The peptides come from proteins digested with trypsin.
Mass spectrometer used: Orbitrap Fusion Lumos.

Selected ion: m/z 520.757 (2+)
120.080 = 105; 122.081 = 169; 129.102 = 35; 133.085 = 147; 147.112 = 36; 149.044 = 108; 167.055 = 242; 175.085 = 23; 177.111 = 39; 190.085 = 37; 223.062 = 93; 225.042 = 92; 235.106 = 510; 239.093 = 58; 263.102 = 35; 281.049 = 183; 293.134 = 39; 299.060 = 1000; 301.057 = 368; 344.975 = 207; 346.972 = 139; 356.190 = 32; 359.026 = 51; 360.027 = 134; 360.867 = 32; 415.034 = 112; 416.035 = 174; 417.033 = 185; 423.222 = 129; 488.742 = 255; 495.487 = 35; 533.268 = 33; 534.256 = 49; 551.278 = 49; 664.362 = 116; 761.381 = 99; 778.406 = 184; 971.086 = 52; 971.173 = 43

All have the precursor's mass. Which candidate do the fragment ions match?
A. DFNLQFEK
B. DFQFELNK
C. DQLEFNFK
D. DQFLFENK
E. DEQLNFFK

Which one? A, DFNLQFEK. b and y ions matched in the spectrum: 6 for A, 3 for B, 1 for C, 1 for D and 1 for E.

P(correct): 0.99
Fragment annotation: 147.112 y(1)+, 423.222 y(3)+, 551.278 y(4)+, 664.362 y(5)+, 778.406 y(6)+, 263.102 b(2)+, 129.102 y(1)-H2O+, 533.268 y(4)-H2O+, 534.256 y(4)-NH3+, 761.381 y(6)-NH3+, 235.106 a(2)+, 356.190 internal NLQ, 120.080 Imm-F